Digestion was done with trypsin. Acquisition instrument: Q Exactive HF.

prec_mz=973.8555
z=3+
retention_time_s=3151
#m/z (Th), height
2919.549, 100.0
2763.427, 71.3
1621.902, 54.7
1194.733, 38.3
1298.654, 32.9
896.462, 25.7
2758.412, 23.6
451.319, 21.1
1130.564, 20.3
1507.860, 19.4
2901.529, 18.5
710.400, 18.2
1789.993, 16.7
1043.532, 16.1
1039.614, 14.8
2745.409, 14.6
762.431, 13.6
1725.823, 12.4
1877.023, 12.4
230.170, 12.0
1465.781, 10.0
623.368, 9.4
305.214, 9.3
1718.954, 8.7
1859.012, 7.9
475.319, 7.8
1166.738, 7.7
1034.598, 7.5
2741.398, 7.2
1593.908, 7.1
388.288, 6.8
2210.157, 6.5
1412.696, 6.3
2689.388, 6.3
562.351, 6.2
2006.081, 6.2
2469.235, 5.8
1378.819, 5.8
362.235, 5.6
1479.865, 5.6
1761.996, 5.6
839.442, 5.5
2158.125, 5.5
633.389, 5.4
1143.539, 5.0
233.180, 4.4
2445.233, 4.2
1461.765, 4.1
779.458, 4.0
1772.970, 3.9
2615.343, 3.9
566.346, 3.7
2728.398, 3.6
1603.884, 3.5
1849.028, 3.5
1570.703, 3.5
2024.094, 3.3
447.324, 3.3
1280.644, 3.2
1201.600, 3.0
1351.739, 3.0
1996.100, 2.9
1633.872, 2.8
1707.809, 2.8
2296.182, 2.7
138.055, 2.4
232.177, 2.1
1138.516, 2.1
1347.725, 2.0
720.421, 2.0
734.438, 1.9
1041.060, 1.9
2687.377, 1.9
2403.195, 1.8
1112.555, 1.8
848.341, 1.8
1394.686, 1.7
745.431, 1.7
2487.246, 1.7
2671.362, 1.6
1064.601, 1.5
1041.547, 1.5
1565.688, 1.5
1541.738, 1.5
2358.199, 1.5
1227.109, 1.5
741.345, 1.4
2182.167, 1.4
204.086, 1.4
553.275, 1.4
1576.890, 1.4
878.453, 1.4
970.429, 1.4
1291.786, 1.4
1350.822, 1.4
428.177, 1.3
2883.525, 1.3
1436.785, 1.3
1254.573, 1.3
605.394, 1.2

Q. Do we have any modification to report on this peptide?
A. Yes. What should be reported: a TMTpro tag on the N-terminus, a TMTpro tag on K6 and a TMTpro tag on K20.

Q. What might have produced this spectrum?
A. (+304.21)-GISAEK(+304.21)PSENPASFGESGDK(+304.21)
Chance of being right: 99%

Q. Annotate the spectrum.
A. {"whole tag": 305.214, "b1": 362.235, "int PSEN": 428.177, "a2": 447.324, "y1": 451.319, "b2": 475.319, "b3": 562.351, "y2": 566.346, "a4": 605.394, "y3": 623.368, "b4": 633.389, "y4": 710.400, "int SAEK(+304.21)": 720.421, "a5": 734.438, "b9-H2O(2+)": 745.431, "b5": 762.431, "y5": 839.442, "y6-H2O": 878.453, "y6": 896.462, "b15(2+)": 1041.060, "y7": 1043.532, "y8-H2O": 1112.555, "y8": 1130.564, "a6": 1166.738, "b6": 1194.733, "y9": 1201.600, "y10-H2O": 1280.644, "b7": 1291.786, "y10": 1298.654, "a8": 1350.822, "b8": 1378.819, "y11-H2O": 1394.686, "y11": 1412.696, "a9": 1479.865, "b9": 1507.860, "y12": 1541.738, "a10": 1593.908, "b10-H2O": 1603.884, "b10": 1621.902, "y14-H2O": 1707.809, "b11": 1718.954, "y14": 1725.823, "a12": 1761.996, "b12-NH3": 1772.970, "b12": 1789.993, "a13": 1849.028, "b13-H2O": 1859.012, "b13": 1877.023, "a14": 1996.100, "b14-H2O": 2006.081, "b14": 2024.094, "y15": 2158.125, "a16": 2182.167, "b16": 2210.157, "y17": 2358.199, "y18": 2445.233, "b19": 2469.235, "parent": 2919.549}

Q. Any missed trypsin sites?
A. None were missed.

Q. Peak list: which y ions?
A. y1, y2, y3, y4, y5, y6, y7, y8, y9, y10, y11, y12, y14, y15, y17 and y18.

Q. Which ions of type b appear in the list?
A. b1, b2, b3, b4, b5, b6, b7, b8, b9, b10, b11, b12, b13, b14, b15, b16 and b19.